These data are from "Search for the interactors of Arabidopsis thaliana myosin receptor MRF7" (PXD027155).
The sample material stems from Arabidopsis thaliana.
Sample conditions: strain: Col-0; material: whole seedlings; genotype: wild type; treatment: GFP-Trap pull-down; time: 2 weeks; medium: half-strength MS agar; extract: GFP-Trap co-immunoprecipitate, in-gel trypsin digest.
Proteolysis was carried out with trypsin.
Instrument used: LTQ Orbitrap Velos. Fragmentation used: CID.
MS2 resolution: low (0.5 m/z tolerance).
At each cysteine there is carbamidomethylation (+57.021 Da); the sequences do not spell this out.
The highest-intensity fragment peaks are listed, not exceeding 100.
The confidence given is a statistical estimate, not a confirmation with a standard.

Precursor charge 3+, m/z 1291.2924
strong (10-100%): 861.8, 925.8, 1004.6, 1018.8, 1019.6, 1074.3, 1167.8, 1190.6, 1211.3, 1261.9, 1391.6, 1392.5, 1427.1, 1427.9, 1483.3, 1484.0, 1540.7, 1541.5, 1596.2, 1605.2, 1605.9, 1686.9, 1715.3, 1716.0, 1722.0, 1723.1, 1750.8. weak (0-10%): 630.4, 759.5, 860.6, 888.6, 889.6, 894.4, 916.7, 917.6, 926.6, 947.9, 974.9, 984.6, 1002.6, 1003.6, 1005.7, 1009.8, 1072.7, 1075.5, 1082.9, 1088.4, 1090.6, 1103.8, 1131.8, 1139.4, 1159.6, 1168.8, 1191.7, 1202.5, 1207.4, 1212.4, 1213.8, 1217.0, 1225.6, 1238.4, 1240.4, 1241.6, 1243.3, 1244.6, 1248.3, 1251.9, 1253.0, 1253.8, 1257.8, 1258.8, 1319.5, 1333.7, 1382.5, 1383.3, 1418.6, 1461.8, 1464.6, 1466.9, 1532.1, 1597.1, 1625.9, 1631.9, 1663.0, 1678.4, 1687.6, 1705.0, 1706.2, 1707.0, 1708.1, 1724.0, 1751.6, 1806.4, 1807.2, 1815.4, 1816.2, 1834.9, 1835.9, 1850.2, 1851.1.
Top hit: LEEAGYENIACVTSGLQ(+0.98)SVKPGTFESVGSTELQNAGK
Confidence in the match: weak
Marked peaks: 630.4 (y6) | 759.5 (y7) | 860.6 (y8) | 861.8 (y17(2+)) | 888.6 (b8-H2O) | 916.7 (y18-H2O(2+)) | 925.8 (y18(2+)) | 1004.6 (y10) | 1005.7 (y10+i) | 1018.8 (y20(2+)) | 1072.7 (b10-H2O) | 1074.3 (y21-H2O(2+)) | 1090.6 (b10) | 1103.8 (y11) | 1167.8 (y34(3+)) | 1190.6 (y12) | 1191.7 (y12+i) | 1391.6 (y27(2+)) | 1427.1 (y28(2+)) | 1466.9 (y14) | 1484.0 (y29(2+)) | 1540.7 (y30(2+)) | 1605.2 (y31(2+)) | 1686.9 (y32(2+)) | 1705.0 (y17-NH3) | 1706.2 (y17-NH3+i) | 1715.3 (y33(2+)) | 1722.0 (y17) | 1723.1 (y17+i) | 1750.8 (y34(2+)) | 1850.2 (y18) | 1851.1 (y18+i)